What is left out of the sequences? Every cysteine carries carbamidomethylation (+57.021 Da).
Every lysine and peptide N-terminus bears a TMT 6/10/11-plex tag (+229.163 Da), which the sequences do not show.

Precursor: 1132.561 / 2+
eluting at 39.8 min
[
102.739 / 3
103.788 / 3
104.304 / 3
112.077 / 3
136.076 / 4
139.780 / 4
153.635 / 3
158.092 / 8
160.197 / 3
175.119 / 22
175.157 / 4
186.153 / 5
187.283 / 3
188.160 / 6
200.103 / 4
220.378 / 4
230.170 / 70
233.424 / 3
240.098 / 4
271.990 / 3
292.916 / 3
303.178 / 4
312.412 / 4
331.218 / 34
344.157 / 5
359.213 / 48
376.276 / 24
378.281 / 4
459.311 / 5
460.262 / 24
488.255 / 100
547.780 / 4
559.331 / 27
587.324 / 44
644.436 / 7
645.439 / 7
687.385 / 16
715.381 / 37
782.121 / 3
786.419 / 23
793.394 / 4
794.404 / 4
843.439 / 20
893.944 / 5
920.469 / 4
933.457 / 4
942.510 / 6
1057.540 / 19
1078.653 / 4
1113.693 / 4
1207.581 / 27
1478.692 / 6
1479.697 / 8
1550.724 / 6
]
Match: EEVQAGVDAANSAAQQYQR
How sure: confident
Modified residues: only the fixed ones | Formula: C91[13C]4H151N28[15N]O35 | Intensity explained: 80% | Bonds covered: 11 of 18 | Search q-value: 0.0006 | Observed mass: 2263.107 Da | Order not shown by the fragments: A9-A13, A14-Y17
Interpreted peaks: 488.255 -> b2, 230.170 -> intact tag, 359.213 -> b1, 587.324 -> b3, 715.381 -> b4, 331.218 -> a1, 559.331 -> a3, 1207.581 -> y11, 460.262 -> a2, 786.419 -> b5, 175.119 -> y1, 843.439 -> b6, 1057.540 -> b8, 687.385 -> a4, 1479.697 -> y14 isotope, 158.092 -> y1-NH3, 1478.692 -> y14, 942.510 -> b7, 344.157 -> internal AANS, 303.178 -> y2, 933.457 -> y8-H2O, 136.076 -> immonium Y, 793.394 -> y6, 200.103 -> internal QA

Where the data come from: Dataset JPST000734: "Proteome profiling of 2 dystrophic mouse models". Sample from Mus musculus. Sample conditions: strain: C57BL/6 background; material: tibialis anterior muscle; health: mixed: healthy and Duchenne muscular dystrophy models; time: 80 weeks of age; multiplexed genotypes: wild type, mdx, mdx52 (3 mice each); fraction: IEF fraction 18. The enzyme used for digestion was trypsin. Instrument: Q Exactive; fragmentation: HCD.